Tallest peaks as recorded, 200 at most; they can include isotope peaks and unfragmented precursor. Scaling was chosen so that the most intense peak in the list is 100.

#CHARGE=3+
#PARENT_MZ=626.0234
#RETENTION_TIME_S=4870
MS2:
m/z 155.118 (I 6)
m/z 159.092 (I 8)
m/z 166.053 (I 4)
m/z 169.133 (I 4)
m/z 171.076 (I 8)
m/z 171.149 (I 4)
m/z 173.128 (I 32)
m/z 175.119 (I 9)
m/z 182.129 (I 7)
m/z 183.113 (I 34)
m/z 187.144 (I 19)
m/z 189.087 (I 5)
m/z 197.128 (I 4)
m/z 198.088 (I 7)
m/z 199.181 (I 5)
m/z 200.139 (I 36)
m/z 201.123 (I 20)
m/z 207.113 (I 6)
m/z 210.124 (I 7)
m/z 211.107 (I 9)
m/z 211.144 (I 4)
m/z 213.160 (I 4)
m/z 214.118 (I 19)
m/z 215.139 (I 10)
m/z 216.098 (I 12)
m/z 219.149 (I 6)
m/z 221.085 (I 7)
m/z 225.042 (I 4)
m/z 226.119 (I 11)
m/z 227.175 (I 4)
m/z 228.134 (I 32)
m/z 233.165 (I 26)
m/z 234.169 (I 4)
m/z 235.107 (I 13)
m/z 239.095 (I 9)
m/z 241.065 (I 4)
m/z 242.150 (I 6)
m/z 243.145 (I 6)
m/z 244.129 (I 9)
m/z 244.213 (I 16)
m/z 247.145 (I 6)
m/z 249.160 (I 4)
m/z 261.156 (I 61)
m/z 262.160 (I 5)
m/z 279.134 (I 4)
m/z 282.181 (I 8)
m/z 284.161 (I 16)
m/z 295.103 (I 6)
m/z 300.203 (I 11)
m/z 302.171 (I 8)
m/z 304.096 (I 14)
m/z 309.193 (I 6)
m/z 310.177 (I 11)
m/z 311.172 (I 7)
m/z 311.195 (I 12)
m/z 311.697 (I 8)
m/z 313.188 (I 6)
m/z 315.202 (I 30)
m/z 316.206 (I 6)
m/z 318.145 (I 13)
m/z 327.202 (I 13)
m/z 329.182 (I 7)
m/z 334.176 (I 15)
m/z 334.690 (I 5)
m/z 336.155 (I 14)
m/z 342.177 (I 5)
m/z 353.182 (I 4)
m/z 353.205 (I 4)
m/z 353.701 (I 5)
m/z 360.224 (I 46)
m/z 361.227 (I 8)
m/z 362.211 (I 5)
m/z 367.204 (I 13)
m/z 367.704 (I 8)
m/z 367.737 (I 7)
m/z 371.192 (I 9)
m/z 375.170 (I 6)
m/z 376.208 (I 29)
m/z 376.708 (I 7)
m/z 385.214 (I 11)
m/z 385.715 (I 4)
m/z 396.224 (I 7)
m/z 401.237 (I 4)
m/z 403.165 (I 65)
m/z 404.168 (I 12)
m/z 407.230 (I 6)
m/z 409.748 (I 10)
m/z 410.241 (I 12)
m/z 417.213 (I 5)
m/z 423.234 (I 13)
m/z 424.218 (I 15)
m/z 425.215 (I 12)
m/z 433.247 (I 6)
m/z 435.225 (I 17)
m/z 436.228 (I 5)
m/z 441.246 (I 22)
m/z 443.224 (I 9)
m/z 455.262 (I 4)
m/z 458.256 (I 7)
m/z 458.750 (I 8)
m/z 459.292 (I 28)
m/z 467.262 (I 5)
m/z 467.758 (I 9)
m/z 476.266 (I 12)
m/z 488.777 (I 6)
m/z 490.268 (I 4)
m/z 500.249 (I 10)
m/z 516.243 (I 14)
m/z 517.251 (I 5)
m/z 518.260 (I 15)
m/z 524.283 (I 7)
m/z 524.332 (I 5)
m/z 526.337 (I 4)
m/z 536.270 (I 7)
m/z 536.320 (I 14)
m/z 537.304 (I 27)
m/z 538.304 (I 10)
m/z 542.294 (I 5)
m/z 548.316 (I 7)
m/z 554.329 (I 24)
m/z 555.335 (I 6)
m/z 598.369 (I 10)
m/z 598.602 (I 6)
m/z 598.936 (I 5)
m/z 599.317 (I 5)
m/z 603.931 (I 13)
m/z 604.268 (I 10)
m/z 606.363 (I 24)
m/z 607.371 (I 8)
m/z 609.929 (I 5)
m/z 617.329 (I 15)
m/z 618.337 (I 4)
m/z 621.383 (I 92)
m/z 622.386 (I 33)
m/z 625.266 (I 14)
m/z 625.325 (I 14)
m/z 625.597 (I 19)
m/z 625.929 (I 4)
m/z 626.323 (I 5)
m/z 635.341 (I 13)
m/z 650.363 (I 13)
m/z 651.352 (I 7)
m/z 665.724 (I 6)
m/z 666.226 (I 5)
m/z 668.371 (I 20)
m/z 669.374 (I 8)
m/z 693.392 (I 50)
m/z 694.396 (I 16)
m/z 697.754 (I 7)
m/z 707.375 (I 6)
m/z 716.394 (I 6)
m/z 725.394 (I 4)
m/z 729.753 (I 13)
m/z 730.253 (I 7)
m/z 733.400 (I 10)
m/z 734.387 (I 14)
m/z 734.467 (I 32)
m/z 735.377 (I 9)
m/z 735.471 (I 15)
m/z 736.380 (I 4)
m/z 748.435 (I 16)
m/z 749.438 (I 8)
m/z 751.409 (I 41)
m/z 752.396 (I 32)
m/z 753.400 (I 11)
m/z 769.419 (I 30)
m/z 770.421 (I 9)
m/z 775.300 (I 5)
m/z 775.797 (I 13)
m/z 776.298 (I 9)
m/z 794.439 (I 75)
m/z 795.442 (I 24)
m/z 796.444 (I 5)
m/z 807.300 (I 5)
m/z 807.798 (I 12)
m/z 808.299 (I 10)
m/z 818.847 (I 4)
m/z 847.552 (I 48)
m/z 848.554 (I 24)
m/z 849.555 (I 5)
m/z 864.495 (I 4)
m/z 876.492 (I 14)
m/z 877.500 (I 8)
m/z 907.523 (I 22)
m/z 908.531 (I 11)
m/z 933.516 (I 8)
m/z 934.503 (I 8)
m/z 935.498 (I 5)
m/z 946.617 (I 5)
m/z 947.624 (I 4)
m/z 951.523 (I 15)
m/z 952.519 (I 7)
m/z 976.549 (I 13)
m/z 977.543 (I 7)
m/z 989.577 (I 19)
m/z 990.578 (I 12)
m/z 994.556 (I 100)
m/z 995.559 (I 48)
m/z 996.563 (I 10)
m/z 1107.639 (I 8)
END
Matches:
* QVVNLNTISLTSFVVNK (0.99)
Modified residues: none | Formula: C84H142N22O26 | Explained intensity: 52% | Precursor neutral mass: 1875.048 Da | Residues the ladder does not order: Q1-V2, N16-K17
Marked peaks:
- 994.556: y(9)
- 794.439: y(7)
- 261.156: y(2)
- 693.392: y(6)
- 995.559: y(9)+i
- 360.224: y(3)
- 751.409: b(7)-18
- 200.139: a(2)
- 183.113: internal-IS-18
- 173.128: internal-IS-28
- 752.396: b(7)-17
- 228.134: b(2)
- 769.419: b(7)
- 459.292: y(4)
- 537.304: b(5)-17
- 554.329: b(5)
- 606.363: y(5)
- 795.442: y(7)+i
- 441.246: b(4)
- 907.523: y(8)
- 201.123: internal-IS
- 668.371: b(6)
- 214.118: internal-VN
- 187.144: internal-TI-28
- 435.225: internal-TSFV
- 694.396: y(6)+i
- 284.161: internal-TIS-18
- 334.176: internal-SFV
- 951.523: b(9)-18
- 424.218: b(4)-17
- 536.320: b(5)-18
- 336.155: internal-TSF
- 650.363: b(6)-18
- 235.107: internal-SF
- 318.145: internal-TSF-18
- 327.202: b(3)
- 976.549: y(9)-18
- 423.234: b(4)-18
- 216.098: internal-NT
- 908.531: y(8)+i
- 753.400: b(7)-17+i
- 310.177: b(3)-17
- 215.139: internal-TI
- 538.304: b(5)-17+i
- 996.563: y(9)+2i
- 211.107: b(2)-17
- 244.129: y(2)-17
- 443.224: internal-NLNT
- 770.421: b(7)+i
- 607.371: y(5)+i
- 1107.639: y(10)
- 302.171: internal-TIS
- 171.076: internal-TS-18
- 669.374: b(6)+i
- 361.227: y(3)+i
- 651.352: b(6)-17
- 210.124: b(2)-18
- 329.182: internal-LNT
- 198.088: internal-NT-18
- 952.519: b(9)-18+i
- 311.172: internal-LNT-18
- 247.145: internal-FV
- 207.113: internal-SF-28
- 219.149: internal-FV-28
- 488.777: y(9)-18^2
- 313.188: internal-VVN
- 309.193: b(3)-18
- 555.335: b(5)+i
- 243.145: y(2)-18
- 433.247: internal-SFVV
- 189.087: internal-TS
- 262.160: y(2)+i
- 796.444: y(7)+2i
- 342.177: internal-NLN
- 436.228: internal-TSFV+i
- 526.337: a(5)
- 197.128: internal-TI-18
- 864.495: b(8)-18

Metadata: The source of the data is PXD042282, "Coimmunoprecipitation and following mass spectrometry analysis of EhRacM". In terms of species, the sample is from Entamoeba histolytica HM-1:IMSS. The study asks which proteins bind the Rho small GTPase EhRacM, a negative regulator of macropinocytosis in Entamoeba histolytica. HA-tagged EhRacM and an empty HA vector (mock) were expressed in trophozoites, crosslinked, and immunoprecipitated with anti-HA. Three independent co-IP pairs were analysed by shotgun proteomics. The sample: strain: HM-1:IMSS; material: trophozoites; genotype: empty vector (pEhEx-HA mock); treatment: DSP crosslinking; medium: BIS medium; extract: anti-HA co-immunoprecipitation eluate. Proteins were cut into peptides with trypsin. Recorded on Orbitrap Fusion Lumos.